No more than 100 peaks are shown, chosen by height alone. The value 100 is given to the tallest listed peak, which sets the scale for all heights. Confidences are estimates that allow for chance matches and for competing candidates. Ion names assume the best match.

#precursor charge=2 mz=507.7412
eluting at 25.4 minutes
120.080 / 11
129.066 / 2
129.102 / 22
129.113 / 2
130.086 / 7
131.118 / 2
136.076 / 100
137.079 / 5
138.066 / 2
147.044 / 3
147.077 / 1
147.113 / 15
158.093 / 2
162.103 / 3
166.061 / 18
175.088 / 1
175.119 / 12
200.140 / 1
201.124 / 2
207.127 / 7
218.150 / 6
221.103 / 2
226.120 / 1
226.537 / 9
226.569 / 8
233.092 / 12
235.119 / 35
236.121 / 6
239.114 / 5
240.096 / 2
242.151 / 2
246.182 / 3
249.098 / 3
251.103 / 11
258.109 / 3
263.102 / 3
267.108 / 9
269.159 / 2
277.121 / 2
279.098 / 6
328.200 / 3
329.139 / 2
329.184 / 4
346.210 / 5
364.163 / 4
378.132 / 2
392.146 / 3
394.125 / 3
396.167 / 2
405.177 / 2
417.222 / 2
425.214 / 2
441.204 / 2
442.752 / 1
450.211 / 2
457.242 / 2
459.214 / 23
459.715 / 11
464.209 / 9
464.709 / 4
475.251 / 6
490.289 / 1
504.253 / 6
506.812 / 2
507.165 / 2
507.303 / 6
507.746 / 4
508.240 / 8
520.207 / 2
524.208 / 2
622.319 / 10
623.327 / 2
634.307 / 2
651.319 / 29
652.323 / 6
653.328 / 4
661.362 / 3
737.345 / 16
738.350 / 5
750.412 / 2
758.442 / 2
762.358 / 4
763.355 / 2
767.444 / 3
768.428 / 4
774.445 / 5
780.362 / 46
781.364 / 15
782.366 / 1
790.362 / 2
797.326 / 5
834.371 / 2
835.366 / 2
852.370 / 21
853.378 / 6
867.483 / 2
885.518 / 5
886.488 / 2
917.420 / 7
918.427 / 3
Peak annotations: [(120.080, "imm(F)"), (129.113, "imm(R)"), (158.093, "y1-17"), (175.119, "y1"), (207.127, "a2"), (235.119, "b2"), (236.121, "b2 isotope"), (364.163, "b3"), (417.222, "y4"), (450.211, "y8-18^2"), (459.214, "y8^2"), (459.715, "y8^2 isotope"), (504.253, "y5"), (651.319, "y6"), (652.323, "y6 isotope"), (653.328, "y6 2nd isotope"), (762.358, "y7-18"), (763.355, "y7-18 isotope"), (780.362, "y7"), (781.364, "y7 isotope"), (782.366, "y7 2nd isotope"), (917.420, "y8"), (918.427, "y8 isotope")]
Plausible peptides:
- PHEFSGGQR, probability 99%
Molecular formula: C43H63N15O14; Monoisotopic mass: 1013.4679 Da; Precursor mass error: -0.0 ppm; Share of listed intensity explained: 35%; Cleavages seen: 6 of 8; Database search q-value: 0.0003; Measured neutral mass: 1013.468 Da

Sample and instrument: Organism of origin: Fervidobacterium changbaicum. Recorded for this sample: strain: CBS-1; genome: CP026721. Digested with trypsin. Measured on Orbitrap Exploris 480.